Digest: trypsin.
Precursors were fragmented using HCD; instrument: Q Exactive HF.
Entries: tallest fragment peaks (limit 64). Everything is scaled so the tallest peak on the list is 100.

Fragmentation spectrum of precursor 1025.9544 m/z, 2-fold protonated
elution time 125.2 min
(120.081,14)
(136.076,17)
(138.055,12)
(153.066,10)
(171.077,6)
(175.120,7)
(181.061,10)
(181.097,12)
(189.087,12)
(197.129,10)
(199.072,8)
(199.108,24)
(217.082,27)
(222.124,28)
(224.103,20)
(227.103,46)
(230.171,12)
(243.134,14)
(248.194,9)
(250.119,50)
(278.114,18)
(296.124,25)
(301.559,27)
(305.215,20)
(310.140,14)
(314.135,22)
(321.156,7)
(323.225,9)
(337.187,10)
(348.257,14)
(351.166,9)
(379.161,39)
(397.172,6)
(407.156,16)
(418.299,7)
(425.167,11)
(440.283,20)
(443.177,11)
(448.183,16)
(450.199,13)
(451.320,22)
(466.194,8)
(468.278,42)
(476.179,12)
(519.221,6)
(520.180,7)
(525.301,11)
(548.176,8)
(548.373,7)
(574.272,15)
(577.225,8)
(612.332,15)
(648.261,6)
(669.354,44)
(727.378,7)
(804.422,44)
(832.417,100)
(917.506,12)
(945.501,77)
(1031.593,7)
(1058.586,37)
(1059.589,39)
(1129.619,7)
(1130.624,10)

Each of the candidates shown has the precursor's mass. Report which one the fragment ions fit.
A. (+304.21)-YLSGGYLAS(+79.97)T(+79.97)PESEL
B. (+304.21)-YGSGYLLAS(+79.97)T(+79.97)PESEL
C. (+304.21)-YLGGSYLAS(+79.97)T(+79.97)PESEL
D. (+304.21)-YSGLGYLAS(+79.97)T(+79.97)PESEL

Option B, (+304.21)-YGSGYLLAS(+79.97)T(+79.97)PESEL.

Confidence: 0.85
Next best: (+304.21)-YGSGYLLAST(+79.97)PES(+79.97)EL, 0.10
Labelled peaks, taking the likeliest candidate: y5 574.272 | b1 468.278 | b2 525.301 | b3 612.332 | b4 669.354 | b5 832.417 | b6 945.501 | b7 1058.586 | b8 1129.619 | y2-18 243.134 | a1 440.283 | a5 804.422 | a6 917.506 | int(PES-18) 296.124 | int(PES) 314.135 | int(PESE) 443.177 | Imm-Y 136.076 | intact tag 305.215 | b7 isotope 1059.589 | b8 isotope 1130.624